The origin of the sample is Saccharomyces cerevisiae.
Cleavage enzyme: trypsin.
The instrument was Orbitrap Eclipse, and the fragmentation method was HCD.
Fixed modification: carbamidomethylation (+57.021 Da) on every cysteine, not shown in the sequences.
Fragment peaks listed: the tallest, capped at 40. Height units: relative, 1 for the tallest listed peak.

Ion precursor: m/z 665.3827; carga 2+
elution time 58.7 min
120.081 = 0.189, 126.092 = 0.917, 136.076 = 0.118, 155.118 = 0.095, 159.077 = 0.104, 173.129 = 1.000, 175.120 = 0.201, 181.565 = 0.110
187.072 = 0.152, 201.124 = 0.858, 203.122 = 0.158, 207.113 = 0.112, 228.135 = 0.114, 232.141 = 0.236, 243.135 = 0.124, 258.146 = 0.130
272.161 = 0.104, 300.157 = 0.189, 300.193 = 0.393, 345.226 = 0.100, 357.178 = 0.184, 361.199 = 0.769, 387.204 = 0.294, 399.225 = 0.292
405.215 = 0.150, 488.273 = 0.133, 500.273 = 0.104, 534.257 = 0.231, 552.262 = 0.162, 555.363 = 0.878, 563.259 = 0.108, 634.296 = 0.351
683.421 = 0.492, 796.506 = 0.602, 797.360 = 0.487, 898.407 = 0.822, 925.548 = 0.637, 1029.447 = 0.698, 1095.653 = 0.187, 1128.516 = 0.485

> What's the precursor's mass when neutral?
Result 1328.751 Da; calc: (m/z − 1.00728) × 2.

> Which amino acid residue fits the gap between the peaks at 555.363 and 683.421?
Taking the difference yields 128.058, in agreement with glutamine (Q), residue mass 128.059.

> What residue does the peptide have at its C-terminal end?
Arginine, symbol R.

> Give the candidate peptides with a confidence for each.
- FSK(+42.01)EIQPLIGR: 0.99

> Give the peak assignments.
[(126.092, "Imm-K(ac)-NH3"), (555.363, "y5"), (925.548, "y8"), (796.506, "y7"), (683.421, "y6"), (387.204, "b3-H2O"), (232.141, "y2"), (534.257, "b4"), (175.120, "y1"), (120.081, "Imm-F"), (1095.653, "y9"), (405.215, "b3"), (207.113, "a2"), (500.273, "SK(+42.01)EI internal"), (345.226, "y3")]

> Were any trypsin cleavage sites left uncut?
None were missed.

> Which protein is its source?
Importin subunit beta-5 (KAP114, P53067), residues 745 to 755.

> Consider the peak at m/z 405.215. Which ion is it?
m/z 405.215 is identified as b3, representing the first 3 residues (FSK), charge 1+.